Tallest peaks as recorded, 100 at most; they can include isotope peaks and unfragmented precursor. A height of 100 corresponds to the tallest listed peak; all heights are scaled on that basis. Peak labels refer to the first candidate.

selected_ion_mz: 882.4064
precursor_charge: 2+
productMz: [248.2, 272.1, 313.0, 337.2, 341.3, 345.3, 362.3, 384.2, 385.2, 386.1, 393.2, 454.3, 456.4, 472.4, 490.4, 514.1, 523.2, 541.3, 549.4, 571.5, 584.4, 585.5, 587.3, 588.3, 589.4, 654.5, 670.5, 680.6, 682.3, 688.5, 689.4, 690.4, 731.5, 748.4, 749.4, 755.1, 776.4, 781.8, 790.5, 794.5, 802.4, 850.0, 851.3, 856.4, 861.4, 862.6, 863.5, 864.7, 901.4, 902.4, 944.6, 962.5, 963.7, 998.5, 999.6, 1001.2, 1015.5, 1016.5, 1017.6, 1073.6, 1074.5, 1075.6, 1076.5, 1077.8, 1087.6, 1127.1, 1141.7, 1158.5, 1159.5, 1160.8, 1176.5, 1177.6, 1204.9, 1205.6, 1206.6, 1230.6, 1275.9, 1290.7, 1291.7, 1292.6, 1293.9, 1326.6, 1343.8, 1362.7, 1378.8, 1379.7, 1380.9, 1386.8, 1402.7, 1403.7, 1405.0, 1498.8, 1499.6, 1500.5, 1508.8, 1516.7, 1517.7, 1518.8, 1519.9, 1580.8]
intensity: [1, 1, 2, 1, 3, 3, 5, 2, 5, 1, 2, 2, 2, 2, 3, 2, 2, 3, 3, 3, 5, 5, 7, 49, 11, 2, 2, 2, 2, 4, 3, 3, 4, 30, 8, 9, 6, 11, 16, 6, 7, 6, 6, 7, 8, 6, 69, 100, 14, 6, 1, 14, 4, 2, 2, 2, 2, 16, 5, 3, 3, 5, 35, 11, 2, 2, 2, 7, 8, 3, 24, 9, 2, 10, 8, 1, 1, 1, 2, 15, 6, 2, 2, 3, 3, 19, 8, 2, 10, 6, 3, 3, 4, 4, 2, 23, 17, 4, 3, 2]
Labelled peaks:
362.3,y3
588.3,y5
748.4,y6
863.5,y7
962.5,y8
1076.5,y9
1205.6,y10
1292.6,y11
1379.7,y12
1508.8,y13
755.1,y13 2+
790.5,y14 2+
385.2,b4
472.4,b5
688.5,b7
802.4,b8
901.4,b9
1016.5,b10
1176.5,b11
1402.7,b13
1516.7,b14
345.3,y3-NH3
731.5,y6-NH3
1362.7,y12-NH3
454.3,b5-H2O
541.3,b6-H2O
1158.5,b11-H2O
1159.5,b11-NH3
1498.8,b14-H2O
1499.6,b14-NH3
386.1,b4 iso1
589.4,y5 iso1
749.4,y6 iso1
902.4,b9 iso1
1017.6,b10 iso1
1177.6,b11 iso1
1206.6,y10 iso1
1380.9,y12 iso1
1403.7,b13 iso1
1500.5,b14-NH3 iso1
1517.7,b14 iso1
Top hit: IAAESSENVDC(cam)PENPK(+4) (99%)
Mods: carbamidomethylation on C11 and a SILAC label on K16
Theoretical neutral mass: 1762.7982 Da
Precursor mass error: +0.1 ppm
Share of listed intensity explained: 63%
Bond coverage: 12 of 15
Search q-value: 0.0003
Source protein: Leucine-rich repeat flightless-interacting protein 1 (LRRFIP1, Q32MZ4)
Precursor neutral mass: 1762.798 Da
Stretches of unproven order: I1-A2, P12-E13, P15-K16

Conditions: Species: Homo sapiens. Sample conditions: strain: Flp-In T-REx 293; material: cells; time: 3 h induction. Protease for the digest: trypsin. Run on LTQ Orbitrap Elite. Expect fragment mass errors of up to 0.5 m/z.